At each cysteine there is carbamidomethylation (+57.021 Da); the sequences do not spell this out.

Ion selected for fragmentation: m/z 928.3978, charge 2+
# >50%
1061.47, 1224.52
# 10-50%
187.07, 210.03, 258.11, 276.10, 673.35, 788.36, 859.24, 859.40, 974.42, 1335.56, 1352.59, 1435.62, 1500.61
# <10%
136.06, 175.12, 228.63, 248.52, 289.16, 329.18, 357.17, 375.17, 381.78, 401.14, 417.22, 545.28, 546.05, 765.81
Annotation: y10 (1224.52) | y9 (1061.47) | b3 (258.11) | y11 (1352.59) | y5 (673.35) | y11-NH3 (1335.56) | y6 (788.36) | y8 (974.42) | b2 (187.07) | y7 (859.40) | internal M[+15.9949]Q (276.10) | y12-CH4SO (1435.62) | y4 (545.28) | y3 (417.22) | y2 (289.16) | y1 (175.12) | a4 (329.18) | b4 (357.17) | internal VM[+15.9949]Q (375.17)
Match: GEAVM[+15.9949]QYSDADQQQNR (prob. 0.99)
Modified residues: oxidation on M5; Theoretical neutral mass: 1854.7803 Da; Error: +0.4 ppm; Intensity explained: 84%; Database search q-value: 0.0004; Source protein: tRNA 5-methylaminomethyl-2-thiouridine biosynthesis bifunctional protein MnmC (mnmC, A0A7H8UHX3); Residues: 523-538; Taxon: Enterobacter cloacae

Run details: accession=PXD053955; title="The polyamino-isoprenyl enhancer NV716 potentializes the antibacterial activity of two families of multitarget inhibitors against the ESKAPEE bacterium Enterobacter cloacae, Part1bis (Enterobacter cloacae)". The material is from Enterobacter cloacae. Digestion: trypsin. Spectrometer: Q Exactive Plus. These are deconvoluted peaks, so an ion of higher charge, the precursor included, can appear at its 1+ m/z.